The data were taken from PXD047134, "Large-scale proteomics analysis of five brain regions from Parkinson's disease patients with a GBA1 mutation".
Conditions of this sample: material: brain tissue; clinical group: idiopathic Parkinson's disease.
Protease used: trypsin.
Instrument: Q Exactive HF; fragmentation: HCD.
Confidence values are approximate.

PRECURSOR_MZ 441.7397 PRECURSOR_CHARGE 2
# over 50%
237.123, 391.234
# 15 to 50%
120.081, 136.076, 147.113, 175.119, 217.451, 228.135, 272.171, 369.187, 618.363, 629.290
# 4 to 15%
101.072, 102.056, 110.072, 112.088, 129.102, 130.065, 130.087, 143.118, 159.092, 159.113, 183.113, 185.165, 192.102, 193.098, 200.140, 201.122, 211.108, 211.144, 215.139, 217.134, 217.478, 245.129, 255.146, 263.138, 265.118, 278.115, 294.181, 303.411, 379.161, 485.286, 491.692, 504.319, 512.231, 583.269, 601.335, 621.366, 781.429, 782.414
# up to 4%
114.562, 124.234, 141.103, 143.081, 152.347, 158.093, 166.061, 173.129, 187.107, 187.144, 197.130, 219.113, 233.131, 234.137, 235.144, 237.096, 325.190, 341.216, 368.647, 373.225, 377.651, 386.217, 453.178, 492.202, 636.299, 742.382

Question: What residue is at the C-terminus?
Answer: Lysine, symbol K.

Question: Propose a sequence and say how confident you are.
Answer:
  TYNLPFK [0.99]

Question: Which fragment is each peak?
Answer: Imm-F 120.081; y(1)-H2O 129.102; y(1)-NH3 130.087; Imm-Y 136.076; y(1) 147.113; int(NL-CO) 200.140; int(LP) 211.144; int(PF-CO) 217.134; int(NL) 228.135; a(2) 237.123; int(PF) 245.129; b(2) 265.118; int(YN) 278.115; y(2) 294.181; int(NLP) 325.190; y(3)-H2O 373.225; b(3) 379.161; y(3) 391.234; y(4) 504.319; y(5)-NH3 601.335; y(5) 618.363; y(6) 781.429

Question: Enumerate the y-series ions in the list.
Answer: y1, y2, y3, y4, y5 and y6.

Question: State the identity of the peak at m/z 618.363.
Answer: The peak at m/z 618.363 belongs to y(5), i.e. the last 5 residues (NLPFK), charge 1+.

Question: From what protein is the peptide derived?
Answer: Noelin-3 (OLFM3, Q96PB7), residues 283 to 289.